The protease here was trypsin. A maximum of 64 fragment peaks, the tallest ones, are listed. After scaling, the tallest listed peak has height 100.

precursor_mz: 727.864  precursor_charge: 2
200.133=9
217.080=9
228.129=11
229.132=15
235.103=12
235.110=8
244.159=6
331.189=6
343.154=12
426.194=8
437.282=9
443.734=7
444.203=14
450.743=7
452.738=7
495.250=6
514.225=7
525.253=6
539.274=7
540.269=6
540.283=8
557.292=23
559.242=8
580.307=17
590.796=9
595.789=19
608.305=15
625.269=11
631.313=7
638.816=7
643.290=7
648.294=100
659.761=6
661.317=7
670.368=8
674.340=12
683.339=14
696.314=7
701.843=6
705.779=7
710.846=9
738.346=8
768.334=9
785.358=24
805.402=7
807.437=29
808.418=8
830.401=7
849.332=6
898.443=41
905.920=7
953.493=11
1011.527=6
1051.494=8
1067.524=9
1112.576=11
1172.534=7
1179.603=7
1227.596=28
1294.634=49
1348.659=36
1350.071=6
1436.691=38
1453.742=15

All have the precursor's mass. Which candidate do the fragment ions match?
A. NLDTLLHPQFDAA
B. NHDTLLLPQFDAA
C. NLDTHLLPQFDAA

A, that is, NLDTLLHPQFDAA. Matches among the b and y ions: 14 for A, 5 for B and 10 for C.

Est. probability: 99%
Fragment matches: 217.080 = int. DT; 228.129 = b2; 343.154 = b3; 426.194 = b4-18; 443.734 = b8-18^2+; 444.203 = b4; 452.738 = b8^2+; 539.274 = b5-18; 540.269 = b5-17; 557.292 = b5; 638.816 = b11-18^2+; 648.294 = y6; 670.368 = b6; 674.340 = b12-18^2+; 683.339 = b12^2+; 768.334 = y7-17; 785.358 = y7; 807.437 = b7; 898.443 = y8; 1011.527 = y9; 1112.576 = y10; 1179.603 = b10; 1227.596 = y11; 1294.634 = b11; 1348.659 = b12-17